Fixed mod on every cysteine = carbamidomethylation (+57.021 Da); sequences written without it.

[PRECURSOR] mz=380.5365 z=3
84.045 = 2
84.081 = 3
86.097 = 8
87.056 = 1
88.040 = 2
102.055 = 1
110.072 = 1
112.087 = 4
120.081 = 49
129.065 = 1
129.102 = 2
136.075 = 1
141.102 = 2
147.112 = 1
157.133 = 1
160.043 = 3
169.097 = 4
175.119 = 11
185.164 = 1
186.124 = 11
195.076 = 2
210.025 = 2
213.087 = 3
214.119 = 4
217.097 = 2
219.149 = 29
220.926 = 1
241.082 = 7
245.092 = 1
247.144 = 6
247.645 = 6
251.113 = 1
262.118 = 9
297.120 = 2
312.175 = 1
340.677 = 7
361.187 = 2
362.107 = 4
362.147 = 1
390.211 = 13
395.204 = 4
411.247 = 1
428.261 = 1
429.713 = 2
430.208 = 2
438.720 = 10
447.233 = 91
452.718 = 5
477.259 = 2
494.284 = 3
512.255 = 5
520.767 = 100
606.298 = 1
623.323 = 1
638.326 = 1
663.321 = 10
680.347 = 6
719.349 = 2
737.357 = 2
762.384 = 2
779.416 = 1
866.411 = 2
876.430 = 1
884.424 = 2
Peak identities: [(175.119, "y1 +R"), (494.284, "y3 +YR"), (247.645, "y3++"), (623.323, "y4 +E"), (680.347, "y5 +G"), (340.677, "y5++"), (779.416, "y6 +V"), (390.211, "y6++"), (447.233, "y7++ +N"), (520.767, "y8++ +F"), (247.144, "b2 +VF"), (361.187, "b3 +N"), (477.259, "y3-NH3"), (606.298, "y4-NH3"), (663.321, "y5-NH3"), (762.384, "y6-NH3"), (876.430, "y7-NH3"), (438.720, "y7-NH3++"), (512.255, "y8-NH3++"), (219.149, "a2"), (186.124, "int. NV-CO"), (214.119, "int. NV"), (262.118, "int. FN"), (84.045, "imm(E-H2O)"), (87.056, "imm(N)"), (102.055, "imm(E)"), (112.087, "imm(R-NH3)"), (120.081, "imm(F)"), (136.075, "imm(Y)")]
Putative peptide: VFNVGEYRR
Posterior probability: 0.99
Modifications: none
Organism: Homo sapiens
Neutral mass: 1138.588 Da
Residues whose order the peaks leave open: Y7-R8

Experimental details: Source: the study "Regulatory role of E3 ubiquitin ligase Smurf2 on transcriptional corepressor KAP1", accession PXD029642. Origin (species): Homo sapiens. Sample details: strain: HEK293T; material: cells; genotype: FLAG-KAP1 overexpression. Enzyme: trypsin. MS instrument: Q Exactive | fragmentation: HCD.